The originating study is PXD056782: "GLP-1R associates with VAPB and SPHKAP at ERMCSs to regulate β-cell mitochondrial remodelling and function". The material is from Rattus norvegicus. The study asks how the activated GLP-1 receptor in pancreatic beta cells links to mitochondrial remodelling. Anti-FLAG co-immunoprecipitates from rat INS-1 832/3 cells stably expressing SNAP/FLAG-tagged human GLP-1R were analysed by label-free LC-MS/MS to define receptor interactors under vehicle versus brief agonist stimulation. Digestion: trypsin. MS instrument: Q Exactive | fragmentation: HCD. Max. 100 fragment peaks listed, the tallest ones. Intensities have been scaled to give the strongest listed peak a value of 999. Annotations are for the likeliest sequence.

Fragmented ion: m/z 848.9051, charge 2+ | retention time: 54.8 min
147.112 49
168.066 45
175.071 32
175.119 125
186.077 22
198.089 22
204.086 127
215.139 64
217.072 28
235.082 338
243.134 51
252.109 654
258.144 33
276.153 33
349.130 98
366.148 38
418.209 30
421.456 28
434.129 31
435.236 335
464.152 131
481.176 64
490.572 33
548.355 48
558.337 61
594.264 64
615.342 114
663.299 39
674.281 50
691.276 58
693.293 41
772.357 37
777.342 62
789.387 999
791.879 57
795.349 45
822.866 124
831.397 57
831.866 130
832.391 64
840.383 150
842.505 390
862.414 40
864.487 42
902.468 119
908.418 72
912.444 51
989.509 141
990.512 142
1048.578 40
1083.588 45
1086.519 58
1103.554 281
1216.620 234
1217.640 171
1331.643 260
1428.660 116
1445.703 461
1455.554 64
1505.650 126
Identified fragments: 175.119 y1 +R, 435.236 y3 +PY, 789.387 y6 +PQE, 902.468 y7 +L, 989.509 y8 +S, 1103.554 y9 +N, 1216.620 y10 +L, 1331.643 y11 +D, 1445.703 y12 +N, 791.879 y13++ +H, 252.109 b2 +NH, 366.148 b3 +N, 481.176 b4 +D, 594.264 b5 +L, 795.349 b7 +NS, 908.418 b8 +L, 418.209 y3-NH3, 772.357 y6-NH3, 1086.519 y9-NH3, 1428.660 y12-NH3, 235.082 b2-NH3, 349.130 b3-NH3, 464.152 b4-NH3, 691.276 b6-NH3, 777.342 b7-H2O, 1505.650 b13-NH3, 840.383 prec-NH3++, 990.512 y8 isotope
Top hit: NHNDLNSLPQEPYR [secure, 99%]
Modified residues: none
Mass error: -0.5 ppm
Explained intensity: 71%
Source protein: Lysosomal alpha-glucosidase (Gaa, Q6P7A9)
Location: 673-686
Species: Rattus norvegicus
Precursor neutral mass: 1695.796 Da